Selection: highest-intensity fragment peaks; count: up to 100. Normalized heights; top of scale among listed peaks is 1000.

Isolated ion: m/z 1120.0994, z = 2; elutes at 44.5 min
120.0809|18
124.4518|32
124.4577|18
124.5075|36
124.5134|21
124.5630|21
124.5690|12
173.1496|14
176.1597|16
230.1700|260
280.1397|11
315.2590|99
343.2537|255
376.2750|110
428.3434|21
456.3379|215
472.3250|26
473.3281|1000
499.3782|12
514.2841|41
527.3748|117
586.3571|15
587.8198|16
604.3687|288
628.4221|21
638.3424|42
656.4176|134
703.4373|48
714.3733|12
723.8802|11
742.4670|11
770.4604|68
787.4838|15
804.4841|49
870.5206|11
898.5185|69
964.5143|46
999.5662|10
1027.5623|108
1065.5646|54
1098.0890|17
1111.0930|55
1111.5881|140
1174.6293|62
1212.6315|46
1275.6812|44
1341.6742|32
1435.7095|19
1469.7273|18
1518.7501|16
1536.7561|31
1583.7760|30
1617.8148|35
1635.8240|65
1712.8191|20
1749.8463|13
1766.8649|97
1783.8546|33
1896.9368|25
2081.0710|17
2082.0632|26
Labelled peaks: y2+ 473.3281, y3+ 604.3687, whole tag 230.1700, b1+ 343.2537, b2+ 456.3379, p-NH3++ 1111.5881, b4+ 656.4176, b3+ 527.3748, y1+ 376.2750, b7+ 1027.5623, a1+ 315.2590, b13+ 1766.8649, b6+ 898.5185, b5+ 770.4604, b12+ 1635.8240, b8+ 1174.6293, p-H2O++ 1111.0930, y7+ 1065.5646, y5+ 804.4841, y4+ 703.4373, y8+ 1212.6315, y6+ 964.5143, b9+ 1275.6812, b12-H2O+ 1617.8148, y13+ 1783.8546, y9+ 1341.6742, b11+ 1536.7561, y11+ 1583.7760, y14+ 1896.9368, a2+ 428.3434, a4+ 628.4221, y12+ 1712.8191, b10+ 1435.7095, y10+ 1469.7273, immonium F 120.0809, b11-H2O+ 1518.7501, y3-H2O+ 586.3571, b13-NH3+ 1749.8463, a3+ 499.3782, a6+ 870.5206, a5+ 742.4670, a7+ 999.5662
Proposed peptide: (tmt)-IIAENQEFTC(cam)TVMPK(tmt) (prob. 0.99)
PTMs: a TMT 6/10/11-plex tag on the N-terminus, carbamidomethylation on C10 and a TMT 6/10/11-plex tag on K15 | Theoretical neutral mass: 2238.1794 Da | Precursor mass error: +2.2 ppm | Matched intensity: 90% | Organism: Oceanidesulfovibrio marinus | Neutral mass: 2238.184 Da | Residues whose order the peaks leave open: none

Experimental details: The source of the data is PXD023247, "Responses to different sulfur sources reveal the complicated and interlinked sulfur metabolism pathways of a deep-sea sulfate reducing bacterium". The sample was taken from Oceanidesulfovibrio marinus. The sample: run type: fraction series; strain: CS1; material: cells. Digest: trypsin. Setup: Q Exactive Plus, HCD.